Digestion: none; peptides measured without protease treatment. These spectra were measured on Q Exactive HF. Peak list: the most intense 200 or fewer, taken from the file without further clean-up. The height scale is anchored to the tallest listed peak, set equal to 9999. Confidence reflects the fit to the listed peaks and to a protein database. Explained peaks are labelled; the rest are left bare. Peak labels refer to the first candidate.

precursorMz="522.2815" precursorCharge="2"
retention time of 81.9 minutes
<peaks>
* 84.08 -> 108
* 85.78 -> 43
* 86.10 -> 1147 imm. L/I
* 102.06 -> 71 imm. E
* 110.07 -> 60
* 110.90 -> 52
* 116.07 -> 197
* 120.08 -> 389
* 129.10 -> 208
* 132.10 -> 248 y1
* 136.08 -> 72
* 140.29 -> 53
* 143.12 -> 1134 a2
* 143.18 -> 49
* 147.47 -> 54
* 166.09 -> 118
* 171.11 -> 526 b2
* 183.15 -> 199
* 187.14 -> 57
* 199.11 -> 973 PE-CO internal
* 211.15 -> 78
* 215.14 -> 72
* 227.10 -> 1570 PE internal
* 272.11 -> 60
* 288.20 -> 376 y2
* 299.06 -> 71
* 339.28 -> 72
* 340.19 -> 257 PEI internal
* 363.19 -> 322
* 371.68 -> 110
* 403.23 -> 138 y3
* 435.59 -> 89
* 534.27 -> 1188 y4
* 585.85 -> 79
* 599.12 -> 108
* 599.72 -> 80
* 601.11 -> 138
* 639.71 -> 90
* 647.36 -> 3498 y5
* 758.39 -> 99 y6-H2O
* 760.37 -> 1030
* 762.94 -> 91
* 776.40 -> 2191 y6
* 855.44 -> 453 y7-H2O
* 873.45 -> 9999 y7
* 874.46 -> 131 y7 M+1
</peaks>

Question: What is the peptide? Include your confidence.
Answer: AVPEIMDRI
Conf.: 0.99
Other possibilities: none close

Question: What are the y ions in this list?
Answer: y1, y2, y3, y4, y5, y6 and y7.